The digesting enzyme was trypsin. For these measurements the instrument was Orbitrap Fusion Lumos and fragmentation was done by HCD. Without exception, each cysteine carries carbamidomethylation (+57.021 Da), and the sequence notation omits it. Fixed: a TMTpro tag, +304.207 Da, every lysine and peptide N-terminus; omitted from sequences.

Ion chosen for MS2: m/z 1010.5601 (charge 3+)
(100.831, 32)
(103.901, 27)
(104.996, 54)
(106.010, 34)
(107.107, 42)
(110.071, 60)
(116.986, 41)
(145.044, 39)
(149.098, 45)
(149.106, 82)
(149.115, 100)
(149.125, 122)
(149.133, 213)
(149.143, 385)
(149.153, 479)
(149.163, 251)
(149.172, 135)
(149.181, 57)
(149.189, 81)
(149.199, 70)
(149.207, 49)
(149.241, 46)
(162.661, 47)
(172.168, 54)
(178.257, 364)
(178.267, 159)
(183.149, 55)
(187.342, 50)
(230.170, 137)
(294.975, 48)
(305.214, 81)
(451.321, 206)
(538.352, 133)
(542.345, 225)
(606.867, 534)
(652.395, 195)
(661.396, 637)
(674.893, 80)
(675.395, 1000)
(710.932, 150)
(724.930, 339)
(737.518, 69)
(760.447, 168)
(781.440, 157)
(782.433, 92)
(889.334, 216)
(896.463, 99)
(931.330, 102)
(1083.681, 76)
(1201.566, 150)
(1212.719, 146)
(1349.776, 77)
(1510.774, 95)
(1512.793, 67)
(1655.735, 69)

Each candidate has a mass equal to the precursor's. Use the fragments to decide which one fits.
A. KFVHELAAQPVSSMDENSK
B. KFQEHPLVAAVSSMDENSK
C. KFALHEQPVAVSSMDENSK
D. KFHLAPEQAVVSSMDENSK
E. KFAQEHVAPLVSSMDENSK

E, that is, KFAQEHVAPLVSSMDENSK.

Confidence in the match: 99%
Fragment annotation: 110.071 is Imm-H, 305.214 is tag ion, 451.321 is y1, 538.352 is y2, 542.345 is b4^2, 606.867 is b5^2, 652.395 is y3, 675.395 is b6^2, 724.930 is b7^2, 737.518 is b1, 760.447 is b8^2, 781.440 is y4, 896.463 is y5, 1083.681 is b4, 1201.566 is y8, 1212.719 is b5, 1349.776 is b6, 1510.774 is y11